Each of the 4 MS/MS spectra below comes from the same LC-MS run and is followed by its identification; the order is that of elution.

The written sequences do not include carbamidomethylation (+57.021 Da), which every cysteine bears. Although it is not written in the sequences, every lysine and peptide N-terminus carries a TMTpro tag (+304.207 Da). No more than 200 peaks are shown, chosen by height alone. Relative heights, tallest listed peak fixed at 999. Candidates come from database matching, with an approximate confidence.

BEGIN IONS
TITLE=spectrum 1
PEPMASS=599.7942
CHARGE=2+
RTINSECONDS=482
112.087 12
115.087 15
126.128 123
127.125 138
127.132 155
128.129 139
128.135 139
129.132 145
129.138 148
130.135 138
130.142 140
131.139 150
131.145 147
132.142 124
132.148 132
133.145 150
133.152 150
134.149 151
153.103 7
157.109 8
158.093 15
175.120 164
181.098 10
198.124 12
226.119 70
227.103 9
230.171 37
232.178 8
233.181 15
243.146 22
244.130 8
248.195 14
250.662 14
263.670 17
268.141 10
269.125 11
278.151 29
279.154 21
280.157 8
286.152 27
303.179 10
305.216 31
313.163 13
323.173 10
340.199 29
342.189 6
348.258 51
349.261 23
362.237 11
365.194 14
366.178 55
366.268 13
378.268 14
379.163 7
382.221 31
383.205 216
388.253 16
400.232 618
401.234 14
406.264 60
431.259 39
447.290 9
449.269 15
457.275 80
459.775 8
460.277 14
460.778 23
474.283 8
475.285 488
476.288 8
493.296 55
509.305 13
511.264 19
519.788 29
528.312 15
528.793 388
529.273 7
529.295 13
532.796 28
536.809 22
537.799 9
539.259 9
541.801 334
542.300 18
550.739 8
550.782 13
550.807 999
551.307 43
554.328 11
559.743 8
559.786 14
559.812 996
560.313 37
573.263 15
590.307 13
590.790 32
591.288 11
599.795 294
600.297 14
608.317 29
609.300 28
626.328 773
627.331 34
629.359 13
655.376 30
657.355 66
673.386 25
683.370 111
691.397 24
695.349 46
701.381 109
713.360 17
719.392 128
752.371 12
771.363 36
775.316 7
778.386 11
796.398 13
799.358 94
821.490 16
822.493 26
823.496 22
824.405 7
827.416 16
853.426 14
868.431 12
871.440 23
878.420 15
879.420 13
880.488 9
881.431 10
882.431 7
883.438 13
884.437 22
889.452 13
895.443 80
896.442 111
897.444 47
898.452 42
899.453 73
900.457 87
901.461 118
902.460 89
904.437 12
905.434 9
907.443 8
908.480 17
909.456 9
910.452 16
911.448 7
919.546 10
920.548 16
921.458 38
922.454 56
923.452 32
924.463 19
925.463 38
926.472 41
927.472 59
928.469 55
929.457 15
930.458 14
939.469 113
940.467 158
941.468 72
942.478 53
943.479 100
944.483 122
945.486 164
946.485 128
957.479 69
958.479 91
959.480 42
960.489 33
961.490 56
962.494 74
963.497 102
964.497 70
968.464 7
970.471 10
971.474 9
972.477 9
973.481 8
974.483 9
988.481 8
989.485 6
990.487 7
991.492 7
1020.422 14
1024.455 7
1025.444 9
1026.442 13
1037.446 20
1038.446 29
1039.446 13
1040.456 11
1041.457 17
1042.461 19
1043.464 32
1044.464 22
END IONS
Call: TS[+79.9663]PEPQR
P(correct): 0.99
Matched intensity: 52%; Order not fixed by the main ion series: none
Fragment assignments:
imm(R-NH3)	112.087
tag reporter	126.128
tag reporter	127.125
tag reporter	127.132
tag reporter	128.129
tag reporter	128.135
tag reporter	129.132
tag reporter	129.138
tag reporter	130.135
tag reporter	130.142
tag reporter	131.139
tag reporter	131.145
tag reporter	132.142
tag reporter	132.148
tag reporter	133.145
tag reporter	133.152
tag reporter	134.149
y1-H2O	157.109
y1-NH3	158.093
y1	175.120
int PQ-CO	198.124
int PQ	226.119
int PE	227.103
y2-NH3	286.152
y2	303.179
tag ion	305.216
a1	378.268
y3-H2O	382.221
y3-NH3	383.205
y3	400.232
y3 13C	401.234
b1	406.264
b2-H3PO4	475.285
b2-H3PO4 13C	476.288
y4-H2O	511.264
y4	529.273
prec-H3PO4(2+)	550.807
prec-H3PO4(2+) 13C	551.307
b2	573.263
prec-H2O(2+)	590.790
prec-H2O(2+) 13C	591.288
prec(2+)	599.795
prec(2+) 13C	600.297
y5-H2O	608.317
y5-NH3	609.300
y5	626.328
y5 13C	627.331
y6-H3PO4	695.349
b4-H3PO4	701.381
a4	771.363
y6-H2O	775.316
b4	799.358

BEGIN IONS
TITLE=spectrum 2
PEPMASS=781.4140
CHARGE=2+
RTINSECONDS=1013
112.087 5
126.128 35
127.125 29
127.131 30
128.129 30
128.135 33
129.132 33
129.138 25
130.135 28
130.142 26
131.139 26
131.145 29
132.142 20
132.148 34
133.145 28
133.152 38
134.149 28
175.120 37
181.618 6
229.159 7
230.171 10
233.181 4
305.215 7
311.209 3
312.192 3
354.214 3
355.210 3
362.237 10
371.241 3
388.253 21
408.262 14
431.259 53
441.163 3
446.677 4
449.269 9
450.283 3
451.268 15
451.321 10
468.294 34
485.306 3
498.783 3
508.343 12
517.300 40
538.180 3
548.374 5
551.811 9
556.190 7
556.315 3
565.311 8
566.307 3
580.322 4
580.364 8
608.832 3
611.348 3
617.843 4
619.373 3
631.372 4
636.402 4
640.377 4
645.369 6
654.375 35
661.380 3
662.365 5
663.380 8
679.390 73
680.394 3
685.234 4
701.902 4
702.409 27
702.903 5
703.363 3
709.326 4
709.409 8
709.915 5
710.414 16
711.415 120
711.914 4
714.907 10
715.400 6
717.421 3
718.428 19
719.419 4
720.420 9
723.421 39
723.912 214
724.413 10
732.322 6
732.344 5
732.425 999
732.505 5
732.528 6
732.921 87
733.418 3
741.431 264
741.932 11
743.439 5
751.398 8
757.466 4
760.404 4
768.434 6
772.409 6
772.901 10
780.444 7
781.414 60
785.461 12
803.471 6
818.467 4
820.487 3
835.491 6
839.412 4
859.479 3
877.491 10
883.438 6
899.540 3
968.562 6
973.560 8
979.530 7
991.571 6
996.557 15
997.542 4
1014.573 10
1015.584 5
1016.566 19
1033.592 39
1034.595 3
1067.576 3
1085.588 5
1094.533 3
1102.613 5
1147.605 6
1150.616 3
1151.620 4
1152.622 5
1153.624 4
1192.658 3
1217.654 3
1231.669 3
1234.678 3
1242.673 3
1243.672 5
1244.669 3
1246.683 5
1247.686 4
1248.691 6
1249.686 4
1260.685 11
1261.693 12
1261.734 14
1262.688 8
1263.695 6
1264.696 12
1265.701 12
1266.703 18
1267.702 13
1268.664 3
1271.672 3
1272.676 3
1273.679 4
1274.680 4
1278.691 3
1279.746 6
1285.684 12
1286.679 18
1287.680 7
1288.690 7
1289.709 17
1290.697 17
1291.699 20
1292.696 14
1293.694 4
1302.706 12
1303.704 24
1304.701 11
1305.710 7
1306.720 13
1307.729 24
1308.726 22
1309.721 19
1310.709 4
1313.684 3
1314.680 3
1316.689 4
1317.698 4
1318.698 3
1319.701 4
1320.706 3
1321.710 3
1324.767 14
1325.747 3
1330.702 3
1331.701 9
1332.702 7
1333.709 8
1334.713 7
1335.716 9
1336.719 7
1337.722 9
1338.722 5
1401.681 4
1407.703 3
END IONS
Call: GS[+79.9663]PTRPNPPVR
P(correct): 0.90
Matched intensity: 55%; Order not fixed by the main ion series: P3-T4, P6-N7, P9-V10
Fragment assignments:
imm(R-NH3)	112.087
tag reporter	126.128
tag reporter	127.125
tag reporter	127.131
tag reporter	128.129
tag reporter	128.135
tag reporter	129.132
tag reporter	129.138
tag reporter	130.135
tag reporter	130.142
tag reporter	131.139
tag reporter	131.145
tag reporter	132.142
tag reporter	132.148
tag reporter	133.145
tag reporter	133.152
tag reporter	134.149
y1	175.120
tag ion	305.215
y3-NH3	354.214
int PTR	355.210
b1	362.237
y3	371.241
b2-H3PO4	431.259
y4-H2O	450.283
y4-NH3	451.268
y4	468.294
b7-H3PO4(2+)	498.783
y9(2+)	517.300
y10-H3PO4(2+)	551.811
y5-NH3	565.311
int PTRPN	566.307
b10-H3PO4(2+)	645.369
y6-NH3	662.365
y6	679.390
y6 13C	680.394
b4-H2O	709.326
prec-H3PO4(2+)	732.425
prec-H3PO4(2+) 13C	732.921
prec-H3PO4(2+) 13C2	733.418
prec-H2O(2+)	772.409
prec-NH3(2+)	772.901
prec(2+)	781.414
b5-H3PO4	785.461
y7-NH3	818.467
y7	835.491
b5	883.438
b7-H3PO4	996.557
y9-NH3	1016.566
y9	1033.592
y9 13C	1034.595
b7	1094.533
y10-H3PO4	1102.613

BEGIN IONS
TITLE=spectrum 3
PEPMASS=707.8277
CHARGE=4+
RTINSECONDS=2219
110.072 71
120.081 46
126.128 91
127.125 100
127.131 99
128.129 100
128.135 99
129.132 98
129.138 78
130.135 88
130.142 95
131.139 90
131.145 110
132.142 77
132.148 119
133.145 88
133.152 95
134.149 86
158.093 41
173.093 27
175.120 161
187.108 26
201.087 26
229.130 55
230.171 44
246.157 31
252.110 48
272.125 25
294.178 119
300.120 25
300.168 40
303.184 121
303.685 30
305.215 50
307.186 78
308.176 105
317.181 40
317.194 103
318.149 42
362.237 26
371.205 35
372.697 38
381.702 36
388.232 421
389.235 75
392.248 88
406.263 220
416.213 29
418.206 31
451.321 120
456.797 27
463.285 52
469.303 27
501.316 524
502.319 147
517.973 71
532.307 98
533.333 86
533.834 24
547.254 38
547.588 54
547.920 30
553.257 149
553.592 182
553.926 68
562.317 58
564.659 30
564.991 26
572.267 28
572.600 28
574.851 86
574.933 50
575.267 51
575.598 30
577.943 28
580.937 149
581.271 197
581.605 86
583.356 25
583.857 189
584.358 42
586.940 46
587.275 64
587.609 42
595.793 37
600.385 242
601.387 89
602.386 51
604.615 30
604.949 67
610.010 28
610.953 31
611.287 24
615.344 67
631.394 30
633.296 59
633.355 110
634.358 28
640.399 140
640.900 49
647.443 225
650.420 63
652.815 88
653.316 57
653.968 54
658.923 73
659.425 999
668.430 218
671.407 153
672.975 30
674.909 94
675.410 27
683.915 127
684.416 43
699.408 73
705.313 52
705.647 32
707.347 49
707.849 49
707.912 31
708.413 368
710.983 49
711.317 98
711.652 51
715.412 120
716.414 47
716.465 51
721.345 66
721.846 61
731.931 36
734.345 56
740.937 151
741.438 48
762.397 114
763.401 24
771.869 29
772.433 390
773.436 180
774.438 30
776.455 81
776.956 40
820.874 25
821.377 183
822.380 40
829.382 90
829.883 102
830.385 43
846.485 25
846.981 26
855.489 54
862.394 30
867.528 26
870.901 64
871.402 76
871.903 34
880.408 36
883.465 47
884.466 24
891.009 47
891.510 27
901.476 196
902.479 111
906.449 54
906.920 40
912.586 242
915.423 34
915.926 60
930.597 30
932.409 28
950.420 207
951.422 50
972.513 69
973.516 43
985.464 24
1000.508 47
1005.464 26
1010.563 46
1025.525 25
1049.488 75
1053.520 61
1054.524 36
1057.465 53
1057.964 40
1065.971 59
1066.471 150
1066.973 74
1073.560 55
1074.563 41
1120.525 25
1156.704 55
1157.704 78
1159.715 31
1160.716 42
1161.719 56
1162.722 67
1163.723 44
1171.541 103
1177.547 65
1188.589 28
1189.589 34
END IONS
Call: SAS[+79.9663]TESGFHNHTDTAEGDVLAAAR
P(correct): 0.85
Next best: SAST[+79.9663]ESGFHNHTDTAEGDVLAAAR 0.10
Too few site-determining ions to place the modification firmly.
Matched intensity: 41%; Order not fixed by the main ion series: S3-T4, E5-T12
Fragment assignments (best match):
imm(H)	110.072
imm(F)	120.081
tag reporter	126.128
tag reporter	127.125
tag reporter	127.131
tag reporter	128.129
tag reporter	128.135
tag reporter	129.132
tag reporter	129.138
tag reporter	130.135
tag reporter	130.142
tag reporter	131.139
tag reporter	131.145
tag reporter	132.142
tag reporter	132.148
tag reporter	133.145
tag reporter	133.152
tag reporter	134.149
y1-NH3	158.093
y1	175.120
y2-NH3	229.130
y2	246.157
int GDV	272.125
y3-NH3	300.168
tag ion	305.215
y3	317.194
y4-NH3	371.205
y4	388.232
y4 13C	389.235
b1	392.248
b2	463.285
y5	501.316
y5 13C	502.319
b3-H3PO4	532.307
y6-NH3	583.356
b9-H3PO4(2+)	595.793
y6	600.385
y6 13C	601.387
y6 13C2	602.386
b4-H3PO4	633.355
b4-H3PO4 13C	634.358
b10-H3PO4(2+)	652.815
b10-H3PO4(2+) 13C	653.316
y7	715.412
y7 13C	716.414
b11-H3PO4(2+)	721.345
b11-H3PO4(2+) 13C	721.846
b5-H3PO4	762.397
b5-H3PO4 13C	763.401
b12-H3PO4(2+)	771.869
y8	772.433
y8 13C	773.436
y8 13C2	774.438
b13-H3PO4(2+)	829.382
b13-H3PO4(2+) 13C	829.883
b13-H3PO4(2+) 13C2	830.385
y9-H2O	883.465
y9-H2O 13C	884.466
y9	901.476
y9 13C	902.479
b7-H3PO4	906.449
b15-H3PO4(2+)	915.423
b15-H3PO4(2+) 13C	915.926
y10	972.513
y10 13C	973.516
y20(2+)	1049.488
b8-H3PO4	1053.520
b8-H3PO4 13C	1054.524
b18-H3PO4(2+)	1065.971
y11	1073.560
y11 13C	1074.563
y12	1188.589
y12 13C	1189.589

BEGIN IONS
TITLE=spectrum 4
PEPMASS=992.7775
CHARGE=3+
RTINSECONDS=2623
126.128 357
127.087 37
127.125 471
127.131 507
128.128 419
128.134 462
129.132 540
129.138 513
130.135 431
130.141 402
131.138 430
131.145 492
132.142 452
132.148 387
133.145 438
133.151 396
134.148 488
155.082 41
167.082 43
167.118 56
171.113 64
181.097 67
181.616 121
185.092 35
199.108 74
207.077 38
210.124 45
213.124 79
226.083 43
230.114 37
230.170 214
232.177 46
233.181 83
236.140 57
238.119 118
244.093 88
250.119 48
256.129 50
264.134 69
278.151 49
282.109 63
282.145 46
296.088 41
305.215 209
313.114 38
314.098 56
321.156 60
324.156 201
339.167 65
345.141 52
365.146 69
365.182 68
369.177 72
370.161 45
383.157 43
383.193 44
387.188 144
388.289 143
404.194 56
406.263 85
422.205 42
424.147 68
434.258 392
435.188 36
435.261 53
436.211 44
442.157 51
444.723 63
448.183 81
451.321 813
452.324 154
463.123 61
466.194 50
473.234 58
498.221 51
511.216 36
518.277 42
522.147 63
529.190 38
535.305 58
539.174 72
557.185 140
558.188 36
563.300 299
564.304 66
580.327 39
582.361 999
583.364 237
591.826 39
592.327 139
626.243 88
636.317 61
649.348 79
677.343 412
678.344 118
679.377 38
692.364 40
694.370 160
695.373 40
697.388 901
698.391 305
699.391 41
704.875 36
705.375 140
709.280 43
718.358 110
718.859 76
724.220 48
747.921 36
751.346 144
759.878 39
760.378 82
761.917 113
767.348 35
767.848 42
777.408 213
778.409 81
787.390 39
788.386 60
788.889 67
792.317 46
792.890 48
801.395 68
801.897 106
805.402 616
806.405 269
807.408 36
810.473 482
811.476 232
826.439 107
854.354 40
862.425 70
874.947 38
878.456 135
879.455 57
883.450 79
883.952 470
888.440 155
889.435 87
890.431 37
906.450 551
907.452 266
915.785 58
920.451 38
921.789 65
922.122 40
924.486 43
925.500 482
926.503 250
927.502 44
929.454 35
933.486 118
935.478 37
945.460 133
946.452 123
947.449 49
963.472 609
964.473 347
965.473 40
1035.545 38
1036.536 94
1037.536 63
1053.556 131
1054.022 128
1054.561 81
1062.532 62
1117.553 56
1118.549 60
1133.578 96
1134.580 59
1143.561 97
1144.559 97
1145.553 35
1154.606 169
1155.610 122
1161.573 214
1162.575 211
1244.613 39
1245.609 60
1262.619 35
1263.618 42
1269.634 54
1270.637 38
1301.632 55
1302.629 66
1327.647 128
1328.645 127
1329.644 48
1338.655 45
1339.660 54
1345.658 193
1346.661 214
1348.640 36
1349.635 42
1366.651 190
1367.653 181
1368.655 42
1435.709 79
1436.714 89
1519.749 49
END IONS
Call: EENQTGPTTT[+79.9663]PS[+79.9663]DTQDLDMK
P(correct): 0.85
Next best: EENQTGPTT[+79.9663]TPS[+79.9663]DTQDLDMK 0.10
Too few site-determining ions to place the modification firmly.
Matched intensity: 74%; Order not fixed by the main ion series: P7-T8, P11-S12
Fragment assignments (best match):
tag reporter	126.128
int GP-CO	127.087
tag reporter	127.125
tag reporter	127.131
tag reporter	128.128
tag reporter	128.134
tag reporter	129.132
tag reporter	129.138
tag reporter	130.135
tag reporter	130.141
tag reporter	131.138
tag reporter	131.145
tag reporter	132.142
tag reporter	132.148
tag reporter	133.145
tag reporter	133.151
tag reporter	134.148
int GP	155.082
int PT-CO	171.113
int PT-H2O	181.097
int PT	199.108
int EN-H2O	226.083
int QT	230.114
int TGP-H2O	238.119
int EN	244.093
int TGP	256.129
tag ion	305.215
int DTQ	345.141
a1	406.263
b1	434.258
b1 13C	435.261
y1	451.321
y1 13C	452.324
y6-H2O(2+)	518.277
a2	535.305
b2	563.300
b2 13C	564.304
y2	582.361
y2 13C	583.364
a3	649.348
b3	677.343
b3 13C	678.344
y3-H2O	679.377
y3	697.388
y3 13C	698.391
y3 13C2	699.391
y10-H3PO4(2+)	718.358
y10-H3PO4(2+) 13C	718.859
int PS[+79.9663]DTQD	724.220
y10(2+)	767.348
y10(2+) 13C	767.848
a4	777.408
a4 13C	778.409
b4-H2O	787.390
b4	805.402
b4 13C	806.405
b4 13C2	807.408
y4	810.473
y4 13C	811.476
a5	878.456
a5 13C	879.455
b5-H2O	888.440
b5-H2O 13C	889.435
b5-H2O 13C2	890.431
b5	906.450
b5 13C	907.452
y5	925.500
y5 13C	926.503
y5 13C2	927.502
a6	935.478
b6-H2O	945.460
b6	963.472
b6 13C	964.473
b6 13C2	965.473
y6-H2O	1035.545
y6-NH3	1036.536
y6-NH3 13C	1037.536
y6	1053.556
y6 13C	1054.561
a8	1133.578
a8 13C	1134.580
b8-H2O	1143.561
b8-H2O 13C	1144.559
b8-H2O 13C2	1145.553
y7	1154.606
y7 13C	1155.610
b8	1161.573
b8 13C	1162.575
b9-H2O	1244.613
b9	1262.619
b9 13C	1263.618
y8	1269.634
y8 13C	1270.637
y9-H3PO4	1338.655
y9-H3PO4 13C	1339.660
b10-H3PO4	1345.658
b10-H3PO4 13C	1346.661
y10-H3PO4	1435.709
y10-H3PO4 13C	1436.714

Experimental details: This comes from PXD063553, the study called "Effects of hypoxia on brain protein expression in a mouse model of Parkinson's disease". Material from Mus musculus was analysed. Sample details: strain: C57BL/6J; material: substantia nigra; extract: phosphopeptide enrichment (Fe-NTA); method: TMTpro multiplex, Orbitrap LC-MS/MS; mixed conditions: alpha-synuclein monomer or preformed fibril injection, normoxia (21% oxygen) or hypoxia (11% oxygen). Digestion was done with trypsin. For these spectra the fragmentation method was HCD.